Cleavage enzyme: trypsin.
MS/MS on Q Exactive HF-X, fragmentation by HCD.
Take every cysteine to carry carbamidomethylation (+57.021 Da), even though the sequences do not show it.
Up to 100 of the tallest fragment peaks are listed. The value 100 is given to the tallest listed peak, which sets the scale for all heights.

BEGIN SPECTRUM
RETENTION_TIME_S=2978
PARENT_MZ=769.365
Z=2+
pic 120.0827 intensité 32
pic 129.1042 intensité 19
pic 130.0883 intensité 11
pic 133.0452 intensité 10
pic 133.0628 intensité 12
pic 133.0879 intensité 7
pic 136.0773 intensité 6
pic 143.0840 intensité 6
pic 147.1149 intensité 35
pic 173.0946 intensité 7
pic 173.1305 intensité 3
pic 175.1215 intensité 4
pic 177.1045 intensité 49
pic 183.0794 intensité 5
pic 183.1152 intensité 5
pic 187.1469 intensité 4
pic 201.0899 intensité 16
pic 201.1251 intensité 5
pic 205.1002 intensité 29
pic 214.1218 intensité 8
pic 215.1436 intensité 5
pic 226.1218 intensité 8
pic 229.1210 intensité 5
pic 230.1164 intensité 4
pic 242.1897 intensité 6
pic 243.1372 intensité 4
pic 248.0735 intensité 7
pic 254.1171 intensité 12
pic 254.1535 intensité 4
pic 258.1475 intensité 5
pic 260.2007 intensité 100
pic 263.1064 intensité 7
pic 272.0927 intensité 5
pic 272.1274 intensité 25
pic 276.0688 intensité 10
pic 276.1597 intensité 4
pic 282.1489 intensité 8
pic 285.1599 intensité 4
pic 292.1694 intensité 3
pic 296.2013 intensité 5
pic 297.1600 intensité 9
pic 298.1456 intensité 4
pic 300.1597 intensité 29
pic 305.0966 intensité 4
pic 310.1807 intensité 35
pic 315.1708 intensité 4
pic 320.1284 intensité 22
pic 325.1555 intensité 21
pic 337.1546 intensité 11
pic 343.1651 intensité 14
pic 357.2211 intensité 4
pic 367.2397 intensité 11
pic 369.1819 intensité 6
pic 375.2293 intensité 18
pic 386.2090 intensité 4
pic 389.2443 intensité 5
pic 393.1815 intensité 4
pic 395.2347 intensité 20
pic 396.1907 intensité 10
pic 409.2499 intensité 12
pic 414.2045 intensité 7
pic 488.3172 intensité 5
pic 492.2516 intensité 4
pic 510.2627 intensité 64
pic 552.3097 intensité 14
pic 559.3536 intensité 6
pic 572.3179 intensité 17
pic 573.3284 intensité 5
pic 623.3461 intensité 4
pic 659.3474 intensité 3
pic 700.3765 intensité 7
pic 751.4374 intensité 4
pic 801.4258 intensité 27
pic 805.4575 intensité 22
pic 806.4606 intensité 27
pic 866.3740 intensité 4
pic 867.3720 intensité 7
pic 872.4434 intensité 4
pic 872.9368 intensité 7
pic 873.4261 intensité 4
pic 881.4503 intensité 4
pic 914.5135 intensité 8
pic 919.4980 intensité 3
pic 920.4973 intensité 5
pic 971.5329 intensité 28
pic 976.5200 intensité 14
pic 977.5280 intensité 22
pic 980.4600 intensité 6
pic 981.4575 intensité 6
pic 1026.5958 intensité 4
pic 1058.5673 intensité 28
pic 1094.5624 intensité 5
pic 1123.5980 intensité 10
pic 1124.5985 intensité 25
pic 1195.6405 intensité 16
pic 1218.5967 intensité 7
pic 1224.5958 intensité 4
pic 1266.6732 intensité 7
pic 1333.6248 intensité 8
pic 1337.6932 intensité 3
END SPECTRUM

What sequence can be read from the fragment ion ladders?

The precursor has m/z 769.365 and charge 2+, which gives a neutral mass of 1536.715 Da.

y ladder from the C-terminus, baseline water + proton = 19.018:
y1 147.1149: +128.0971 = K
y2 310.1807: +163.0658 = Y
y3 409.2499: +99.0692 = V
y4 572.3179: +163.0680 = Y
y5 700.3765: +128.0586 = Q
y6 801.4258: +101.0493 = T
y7 914.5135: +113.0877 = L/I
y8 971.5329: +57.0194 = G
y9 1058.5673: +87.0344 = S
y10 1218.5967: +160.0294 = C(+57.02)
y11 1333.6248: +115.0281 = D
Gap from the last y ion to MH+: 204.10 = a mass that would fit F + G

b ladder, starting at 1.007 for a proton, read from the N-terminus:
b2 205.1002: +204.0929 = a mass that would fit F + G
b3 320.1284: +115.0282 = D

Combined: (204.0929 Da)DCSGLTQYVYK. These steps give only the mass of each gap. L is written for L/I.

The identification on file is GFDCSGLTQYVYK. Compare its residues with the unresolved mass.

- GF: calculated 204.090, observed 204.0929
The whole peptide comes to 1536.692 Da, against 1536.715 measured.

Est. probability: 0.99
Fragment assignments: 177.1045 [a2] | 147.1149 [y1] | 310.1807 [y2] | 120.0827 [immonium F] | 205.1002 [b2] | 1058.5673 [y9] | 971.5329 [y8] | 801.4258 [y6] | 320.1284 [b3] | 129.1042 [y1-H2O] | 572.3179 [y4] | 409.2499 [y3] | 130.0883 [y1-NH3] | 133.0452 [immonium C(cam)] | 1333.6248 [y11] | 914.5135 [y7] | 700.3765 [y5] | 1218.5967 [y10] | 136.0773 [immonium Y] | 258.1475 [int(SGL)] | 305.0966 [int(CSG)] | 393.1815 [int(TQY)] | 492.2516 [int(TQYV)] | 292.1694 [y2-H2O]
Probably co-isolated: EAAAAFGNPGVYLEK (2+), giving 201.0899 [b2] | 272.1274 [b3] | 276.1597 [y2] | 343.1651 [b4] | 389.2443 [y3] | 414.2045 [b5] | 552.3097 [y4] | 805.4575 [y7] | 919.4980 [y8] | 976.5200 [y9] | 1123.5980 [y10]